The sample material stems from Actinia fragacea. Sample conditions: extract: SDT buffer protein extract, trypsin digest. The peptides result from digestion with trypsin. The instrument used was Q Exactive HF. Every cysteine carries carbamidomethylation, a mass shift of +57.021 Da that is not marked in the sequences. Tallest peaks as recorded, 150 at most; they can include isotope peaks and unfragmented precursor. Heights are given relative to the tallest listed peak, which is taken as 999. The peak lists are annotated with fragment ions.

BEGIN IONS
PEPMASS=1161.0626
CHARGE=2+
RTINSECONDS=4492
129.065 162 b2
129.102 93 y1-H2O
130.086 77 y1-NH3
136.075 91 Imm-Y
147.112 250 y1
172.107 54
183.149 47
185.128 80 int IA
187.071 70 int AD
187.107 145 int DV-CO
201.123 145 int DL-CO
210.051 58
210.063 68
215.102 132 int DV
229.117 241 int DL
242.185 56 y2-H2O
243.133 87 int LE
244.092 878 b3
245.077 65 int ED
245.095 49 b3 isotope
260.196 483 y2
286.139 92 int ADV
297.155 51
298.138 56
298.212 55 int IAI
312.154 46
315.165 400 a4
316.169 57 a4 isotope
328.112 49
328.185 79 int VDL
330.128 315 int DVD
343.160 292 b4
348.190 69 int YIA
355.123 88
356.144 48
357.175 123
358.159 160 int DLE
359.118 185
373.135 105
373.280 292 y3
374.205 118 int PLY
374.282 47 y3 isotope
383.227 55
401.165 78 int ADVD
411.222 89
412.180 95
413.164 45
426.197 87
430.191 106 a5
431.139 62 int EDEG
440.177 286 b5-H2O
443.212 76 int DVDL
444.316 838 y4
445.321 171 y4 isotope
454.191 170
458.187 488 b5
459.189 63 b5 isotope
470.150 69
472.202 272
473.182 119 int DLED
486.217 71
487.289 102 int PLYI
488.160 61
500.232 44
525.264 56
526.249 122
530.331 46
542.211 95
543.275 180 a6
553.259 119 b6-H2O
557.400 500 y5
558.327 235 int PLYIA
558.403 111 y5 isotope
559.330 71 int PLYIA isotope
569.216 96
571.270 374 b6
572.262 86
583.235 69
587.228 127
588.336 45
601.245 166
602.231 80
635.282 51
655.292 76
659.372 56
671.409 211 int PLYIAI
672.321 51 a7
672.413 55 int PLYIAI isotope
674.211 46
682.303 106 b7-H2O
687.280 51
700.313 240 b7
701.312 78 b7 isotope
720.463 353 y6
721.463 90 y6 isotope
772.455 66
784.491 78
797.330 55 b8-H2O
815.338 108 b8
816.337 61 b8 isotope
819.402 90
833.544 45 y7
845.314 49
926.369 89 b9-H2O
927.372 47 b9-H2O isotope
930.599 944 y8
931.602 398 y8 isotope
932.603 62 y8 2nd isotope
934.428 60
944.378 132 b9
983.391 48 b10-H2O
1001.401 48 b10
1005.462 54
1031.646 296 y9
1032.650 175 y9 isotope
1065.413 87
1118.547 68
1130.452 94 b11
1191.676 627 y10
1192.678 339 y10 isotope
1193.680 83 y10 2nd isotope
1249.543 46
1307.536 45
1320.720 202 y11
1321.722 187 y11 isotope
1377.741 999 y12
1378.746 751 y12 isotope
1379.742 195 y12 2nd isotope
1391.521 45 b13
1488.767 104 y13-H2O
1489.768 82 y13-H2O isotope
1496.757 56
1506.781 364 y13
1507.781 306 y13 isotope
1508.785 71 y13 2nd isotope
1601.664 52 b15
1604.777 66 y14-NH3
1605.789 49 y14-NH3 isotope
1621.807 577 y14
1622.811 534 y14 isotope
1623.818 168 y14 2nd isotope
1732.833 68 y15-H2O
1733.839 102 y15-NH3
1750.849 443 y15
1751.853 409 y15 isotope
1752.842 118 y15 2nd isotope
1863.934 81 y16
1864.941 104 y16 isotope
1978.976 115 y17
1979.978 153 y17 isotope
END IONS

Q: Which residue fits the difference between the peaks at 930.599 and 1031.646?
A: The gap amounts to 101.047; the matching residue is threonine (T) at residue mass 101.048.

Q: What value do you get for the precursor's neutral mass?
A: Take the m/z, subtract 1.00728, multiply what remains by 2, and you get 2320.111 Da.

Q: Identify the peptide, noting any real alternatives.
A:
- GADVDLEDEGECTPLYIAILK (prob. 0.99)

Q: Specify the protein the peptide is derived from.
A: Myotrophin-like (LOC116307112, A0A6P8J7P5, Actinia tenebrosa), residues 57 to 77.